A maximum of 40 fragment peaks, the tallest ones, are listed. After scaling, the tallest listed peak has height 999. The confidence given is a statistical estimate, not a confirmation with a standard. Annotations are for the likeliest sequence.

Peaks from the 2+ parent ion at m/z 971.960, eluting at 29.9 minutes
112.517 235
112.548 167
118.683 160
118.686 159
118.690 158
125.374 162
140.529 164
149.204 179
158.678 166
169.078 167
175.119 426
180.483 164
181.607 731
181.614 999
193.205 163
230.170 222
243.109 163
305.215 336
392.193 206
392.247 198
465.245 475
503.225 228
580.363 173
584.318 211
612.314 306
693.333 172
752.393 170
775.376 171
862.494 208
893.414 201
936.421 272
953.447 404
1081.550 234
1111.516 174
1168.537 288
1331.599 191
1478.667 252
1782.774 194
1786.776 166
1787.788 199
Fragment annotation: y1 175.119; y6 693.333; y8 953.447; y10 1111.516; y11 1168.537; y12 1331.599; y13 1478.667; b1 465.245; b2 612.314; b3 775.376; y8-NH3 936.421; a2 584.318; internal-GGQ 243.109; internal-PYGGQ 503.225; intact tag 305.215
Candidate: [+304.2071]-C[+57.0215]FYGGTPYGGQFER [very high]
Modifications: a TMTpro tag on the N-terminus and carbamidomethylation on C1
Explained intensity: 41%
Cleavages seen: 7 of 13
Cleavage: one end was not made by the enzyme
Order not shown by the fragments: G5-T6, P7-Y8, G9-E13

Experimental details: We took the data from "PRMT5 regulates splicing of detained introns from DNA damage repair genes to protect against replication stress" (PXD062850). Species of origin: Homo sapiens. Experimental condition: material: Merkel cell carcinoma cells. The digesting enzyme was trypsin. Fragmentation: HCD; instrument: Orbitrap Eclipse.